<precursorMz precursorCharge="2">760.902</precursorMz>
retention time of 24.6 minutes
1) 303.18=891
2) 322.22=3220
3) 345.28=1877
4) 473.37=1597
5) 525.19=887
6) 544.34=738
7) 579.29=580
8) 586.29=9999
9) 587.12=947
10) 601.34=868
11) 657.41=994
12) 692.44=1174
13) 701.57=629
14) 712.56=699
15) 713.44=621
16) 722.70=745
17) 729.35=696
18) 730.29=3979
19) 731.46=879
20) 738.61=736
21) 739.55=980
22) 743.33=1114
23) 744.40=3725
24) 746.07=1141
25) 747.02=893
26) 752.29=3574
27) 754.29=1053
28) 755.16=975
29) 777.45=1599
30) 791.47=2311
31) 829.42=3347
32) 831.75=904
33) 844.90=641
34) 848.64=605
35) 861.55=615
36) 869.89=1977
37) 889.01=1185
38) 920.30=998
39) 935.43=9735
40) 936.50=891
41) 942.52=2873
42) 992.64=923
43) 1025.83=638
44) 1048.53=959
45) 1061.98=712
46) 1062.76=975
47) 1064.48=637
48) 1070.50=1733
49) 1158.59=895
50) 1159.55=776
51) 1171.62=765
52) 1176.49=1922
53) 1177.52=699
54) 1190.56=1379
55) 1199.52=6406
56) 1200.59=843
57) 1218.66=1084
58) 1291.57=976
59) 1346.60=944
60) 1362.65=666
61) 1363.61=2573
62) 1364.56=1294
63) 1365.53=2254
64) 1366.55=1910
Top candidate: (tmt)-DQQEVIQEFR [99%]
Elemental formula: C63[13C]4H106N17[15N]O22; Calculated monoisotopic mass: 1519.7834 Da; Share of listed intensity explained: 41%; Bonds covered: 9 of 9; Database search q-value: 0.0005; Source protein: ATP-dependent RNA helicase DHX58 (Dhx58, Q99J87); Residues: 419-428; Measured neutral mass: 1519.789 Da
Explained peaks:
1) 303.18=891 ?
2) 322.22=3220 y2
3) 345.28=1877 b1
4) 473.37=1597 b2
5) 525.19=887 ?
6) 544.34=738 ?
7) 579.29=580 y4
8) 586.29=9999 ?
9) 587.12=947 ?
10) 601.34=868 b3
11) 657.41=994 ?
12) 692.44=1174 y5
13) 701.57=629 ?
14) 712.56=699 b4-H2O
15) 713.44=621 ?
16) 722.70=745 ?
17) 729.35=696 ?
18) 730.29=3979 b4
19) 731.46=879 b4 iso1
20) 738.61=736 ?
21) 739.55=980 ?
22) 743.33=1114 ?
23) 744.40=3725 ?
24) 746.07=1141 ?
25) 747.02=893 ?
26) 752.29=3574 precursor-H2O^2+
27) 754.29=1053 ?
28) 755.16=975 ?
29) 777.45=1599 ?
30) 791.47=2311 y6
31) 829.42=3347 b5
32) 831.75=904 ?
33) 844.90=641 ?
34) 848.64=605 ?
35) 861.55=615 ?
36) 869.89=1977 ?
37) 889.01=1185 ?
38) 920.30=998 y7
39) 935.43=9735 ?
40) 936.50=891 ?
41) 942.52=2873 b6
42) 992.64=923 ?
43) 1025.83=638 ?
44) 1048.53=959 y8
45) 1061.98=712 ?
46) 1062.76=975 ?
47) 1064.48=637 ?
48) 1070.50=1733 b7
49) 1158.59=895 y9-H2O
50) 1159.55=776 ?
51) 1171.62=765 a8
52) 1176.49=1922 y9
53) 1177.52=699 y9 iso1
54) 1190.56=1379 ?
55) 1199.52=6406 b8
56) 1200.59=843 b8 iso1
57) 1218.66=1084 ?
58) 1291.57=976 ?
59) 1346.60=944 b9
60) 1362.65=666 ?
61) 1363.61=2573 ?
62) 1364.56=1294 ?
63) 1365.53=2254 ?
64) 1366.55=1910 ?

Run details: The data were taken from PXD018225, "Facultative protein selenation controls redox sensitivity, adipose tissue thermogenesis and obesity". Sample from Mus musculus. The proteins had been digested by trypsin. How were the spectra acquired? On LTQ Orbitrap Velos, using CID. Low-resolution MS/MS; allow 0.5 m/z on fragment masses.